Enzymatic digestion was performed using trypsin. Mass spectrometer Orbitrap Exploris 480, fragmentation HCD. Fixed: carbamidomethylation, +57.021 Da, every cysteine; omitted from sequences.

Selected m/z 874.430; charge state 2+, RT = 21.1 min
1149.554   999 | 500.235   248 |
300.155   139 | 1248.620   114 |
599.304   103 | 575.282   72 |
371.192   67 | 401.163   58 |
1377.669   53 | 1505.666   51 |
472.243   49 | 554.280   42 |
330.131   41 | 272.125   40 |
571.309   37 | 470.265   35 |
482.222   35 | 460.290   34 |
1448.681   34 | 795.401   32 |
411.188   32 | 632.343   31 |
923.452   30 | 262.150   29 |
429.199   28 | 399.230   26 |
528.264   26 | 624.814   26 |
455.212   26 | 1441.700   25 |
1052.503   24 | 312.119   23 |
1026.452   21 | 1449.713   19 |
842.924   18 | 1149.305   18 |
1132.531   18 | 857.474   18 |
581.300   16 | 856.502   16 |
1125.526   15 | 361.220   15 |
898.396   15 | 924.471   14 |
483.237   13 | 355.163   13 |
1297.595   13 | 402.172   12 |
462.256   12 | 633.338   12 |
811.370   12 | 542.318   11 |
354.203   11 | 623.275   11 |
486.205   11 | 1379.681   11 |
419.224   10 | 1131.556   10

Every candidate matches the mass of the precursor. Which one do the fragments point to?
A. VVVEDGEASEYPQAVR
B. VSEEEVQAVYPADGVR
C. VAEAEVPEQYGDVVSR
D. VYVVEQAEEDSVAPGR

C. Counting the matched b and y ions gives 3 for A, 0 for B, 16 for C and 0 for D.

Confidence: 0.99
Peak identities:
* 262.150 = y2 +SR
* 361.220 = y3 +V
* 460.290 = y4 +V
* 632.343 = y6 +GD
* 795.401 = y7 +Y
* 923.452 = y8 +Q
* 1052.503 = y9 +E
* 1149.554 = y10 +P
* 575.282 = y10 2+
* 1248.620 = y11 +V
* 624.814 = y11 2+
* 1377.669 = y12 +E
* 300.155 = b3 +VAE
* 371.192 = b4 +A
* 500.235 = b5 +E
* 599.304 = b6 +V
* 1131.556 = y10-H2O
* 1132.531 = y10-NH3
* 482.222 = b5-H2O
* 581.300 = b6-H2O
* 472.243 = a5
* 571.309 = a6
* 272.125 = int(AEA)
* 312.119 = int(EAE-H2O)
* 330.131 = int(EAE)
* 355.163 = int(PEQ)
* 429.199 = int(EAEV)
* 455.212 = int(EVPE)